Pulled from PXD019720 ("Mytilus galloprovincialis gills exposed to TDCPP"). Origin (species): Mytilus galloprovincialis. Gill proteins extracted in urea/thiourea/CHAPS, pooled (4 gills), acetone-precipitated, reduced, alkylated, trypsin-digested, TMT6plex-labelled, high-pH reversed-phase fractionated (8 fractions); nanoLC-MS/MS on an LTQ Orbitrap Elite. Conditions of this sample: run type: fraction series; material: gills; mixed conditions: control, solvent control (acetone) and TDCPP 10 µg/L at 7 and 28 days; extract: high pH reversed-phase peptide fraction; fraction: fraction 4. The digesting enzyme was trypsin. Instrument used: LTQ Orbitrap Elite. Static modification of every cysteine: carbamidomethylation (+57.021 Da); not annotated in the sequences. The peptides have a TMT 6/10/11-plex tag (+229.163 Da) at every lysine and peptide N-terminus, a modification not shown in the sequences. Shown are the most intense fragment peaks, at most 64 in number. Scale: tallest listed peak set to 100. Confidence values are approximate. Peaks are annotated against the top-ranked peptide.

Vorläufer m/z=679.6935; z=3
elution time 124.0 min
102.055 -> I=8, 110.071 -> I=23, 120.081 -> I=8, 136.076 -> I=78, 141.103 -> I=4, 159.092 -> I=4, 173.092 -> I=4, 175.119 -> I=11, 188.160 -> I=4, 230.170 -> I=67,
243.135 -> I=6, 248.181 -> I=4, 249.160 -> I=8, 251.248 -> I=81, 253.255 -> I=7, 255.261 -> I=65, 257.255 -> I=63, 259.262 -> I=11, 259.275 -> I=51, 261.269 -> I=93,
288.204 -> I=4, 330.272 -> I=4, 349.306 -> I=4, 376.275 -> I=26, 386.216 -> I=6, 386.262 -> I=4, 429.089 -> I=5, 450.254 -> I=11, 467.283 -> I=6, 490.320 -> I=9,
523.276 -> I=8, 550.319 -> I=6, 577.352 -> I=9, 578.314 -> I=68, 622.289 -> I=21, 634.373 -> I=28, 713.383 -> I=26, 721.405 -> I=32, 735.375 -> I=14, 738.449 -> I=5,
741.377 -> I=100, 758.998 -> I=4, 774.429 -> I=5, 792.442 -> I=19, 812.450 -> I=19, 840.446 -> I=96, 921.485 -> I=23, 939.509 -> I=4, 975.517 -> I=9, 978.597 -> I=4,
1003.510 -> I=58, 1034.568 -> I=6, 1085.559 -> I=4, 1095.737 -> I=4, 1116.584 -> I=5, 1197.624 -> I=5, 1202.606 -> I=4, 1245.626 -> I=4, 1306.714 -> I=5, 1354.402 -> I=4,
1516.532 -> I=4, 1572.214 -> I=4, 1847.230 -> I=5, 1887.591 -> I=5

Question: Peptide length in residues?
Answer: The peptide has 14 residues.

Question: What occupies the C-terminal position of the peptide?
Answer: Residue: lysine (K).

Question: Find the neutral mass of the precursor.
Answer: Using (m/z − 1.00728) × 3, the mass is 2036.059 Da.

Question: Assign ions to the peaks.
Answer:
mz,ion
102.055,imm. E
136.076,imm. Y
230.170,whole tag
243.135,int(IE)
376.275,y1
450.254,b2
490.320,y2
550.319,a3
577.352,y3
578.314,b3
634.373,y4
713.383,a4
721.405,y5
741.377,b4
774.429,y6-H2O
792.442,y6
812.450,a5
840.446,b5
921.485,y7
975.517,a6
1003.510,b6
1034.568,y8
1116.584,b7
1197.624,y9
1245.626,b8

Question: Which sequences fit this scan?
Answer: GYQYVYIEASGSNK
Reliability: high

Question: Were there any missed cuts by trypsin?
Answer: None were missed.

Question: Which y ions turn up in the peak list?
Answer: y1, y2, y3, y4, y5, y6, y7, y8 and y9.

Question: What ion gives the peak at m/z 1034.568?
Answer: The ion y8 gives the peak at m/z 1034.568; it corresponds to the last 8 residues (IEASGSNK), charge 1+.